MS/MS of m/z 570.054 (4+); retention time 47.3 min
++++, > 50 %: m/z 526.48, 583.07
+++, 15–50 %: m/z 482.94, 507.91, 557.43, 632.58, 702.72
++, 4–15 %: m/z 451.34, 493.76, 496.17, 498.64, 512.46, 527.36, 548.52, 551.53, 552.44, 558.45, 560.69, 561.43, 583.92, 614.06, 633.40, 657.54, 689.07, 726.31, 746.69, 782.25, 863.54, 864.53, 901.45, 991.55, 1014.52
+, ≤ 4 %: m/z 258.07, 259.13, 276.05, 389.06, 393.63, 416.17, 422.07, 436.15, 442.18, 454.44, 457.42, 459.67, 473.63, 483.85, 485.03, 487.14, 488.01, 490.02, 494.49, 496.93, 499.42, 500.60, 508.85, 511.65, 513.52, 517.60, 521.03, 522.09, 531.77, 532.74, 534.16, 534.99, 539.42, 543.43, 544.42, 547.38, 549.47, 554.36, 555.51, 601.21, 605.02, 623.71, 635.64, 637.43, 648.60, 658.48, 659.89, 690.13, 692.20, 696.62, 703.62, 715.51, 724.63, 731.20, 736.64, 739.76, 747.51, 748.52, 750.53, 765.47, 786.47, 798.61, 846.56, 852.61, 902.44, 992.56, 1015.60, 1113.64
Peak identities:
m/z 482.94: y8²⁺
m/z 526.48: y9²⁺ +S
m/z 583.07: y10²⁺ +L
m/z 632.58: y11²⁺ +V
m/z 689.07: y12²⁺ +L
m/z 746.69: y13²⁺ +D
m/z 846.56: y15²⁺ +EA
m/z 702.72: y18³⁺ +QRE
m/z 786.47: b7
m/z 901.45: b8 +D
m/z 451.34: b8²⁺
m/z 1014.52: b9 +L
m/z 507.91: b9²⁺
m/z 1113.64: b10 +V
m/z 557.43: b10²⁺
m/z 614.06: b11²⁺ +L
m/z 657.54: b12²⁺ +S
m/z 548.52: b10-H2O²⁺
m/z 902.44: b8 iso1
m/z 1015.60: b9 iso1
Possible peptides:
1) TAQREEADLVLSGSLVNYRR, probability 0.99
Modified residues: none
Chemical formula: C96H161N31O33
Theoretical neutral mass: 2276.1873 Da
Intensity explained: 63%

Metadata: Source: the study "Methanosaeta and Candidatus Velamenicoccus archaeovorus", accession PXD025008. Conditions of this sample: run type: fraction series; organism: Methanosaeta and Candidatus Velamenicoccus archaeovorus (enrichment culture); material: cells; medium: methanogenic medium with limonene as carbon source; extract: 10 000 S pellet (10kS cells); fraction: gel slice 10. Enzyme used for proteolysis: trypsin. Which instrument and fragmentation? LTQ Orbitrap Velos and CID. Low-resolution MS/MS; allow 0.5 m/z on fragment masses.